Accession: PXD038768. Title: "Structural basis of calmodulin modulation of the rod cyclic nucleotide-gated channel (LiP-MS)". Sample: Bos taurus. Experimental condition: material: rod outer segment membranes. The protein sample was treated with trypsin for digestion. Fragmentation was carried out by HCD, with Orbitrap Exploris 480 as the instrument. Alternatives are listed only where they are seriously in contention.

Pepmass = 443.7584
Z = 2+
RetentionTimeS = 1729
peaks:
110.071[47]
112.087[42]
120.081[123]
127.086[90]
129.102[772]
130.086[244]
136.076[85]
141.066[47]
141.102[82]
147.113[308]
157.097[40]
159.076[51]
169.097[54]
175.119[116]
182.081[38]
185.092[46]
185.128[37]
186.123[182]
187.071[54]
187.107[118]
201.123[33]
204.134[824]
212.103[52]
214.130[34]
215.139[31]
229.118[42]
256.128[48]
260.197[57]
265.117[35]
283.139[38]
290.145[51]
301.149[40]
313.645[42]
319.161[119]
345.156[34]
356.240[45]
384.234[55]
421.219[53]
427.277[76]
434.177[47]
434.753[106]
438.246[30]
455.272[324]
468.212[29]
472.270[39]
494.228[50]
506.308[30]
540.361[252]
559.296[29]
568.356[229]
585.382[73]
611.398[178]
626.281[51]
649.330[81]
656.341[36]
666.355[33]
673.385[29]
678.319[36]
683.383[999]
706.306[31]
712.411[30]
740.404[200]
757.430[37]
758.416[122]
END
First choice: (+57.02)-RGIALDGK
Probability: 55%
Alternatives: (+57.02)-RGLALDGK, 10%; anything else, 35%
Ions assigned (first sequence):
112.09  imm. R-NH3
129.10  y1-H2O
130.09  y1-NH3
147.11  y1
185.13  int. IA
186.12  y2-H2O
187.11  y2-NH3
201.12  int. LD-CO
204.13  y2
214.13  b1
229.12  int. LD
301.15  y3-H2O
319.16  y3
356.24  a3
384.23  b3
427.28  a4
434.75  p-H2O²⁺
438.25  b4-NH3
455.27  b4
540.36  a5
568.36  b5
666.36  b6-NH3
673.39  y7
683.38  b6
712.41  a7
740.40  b7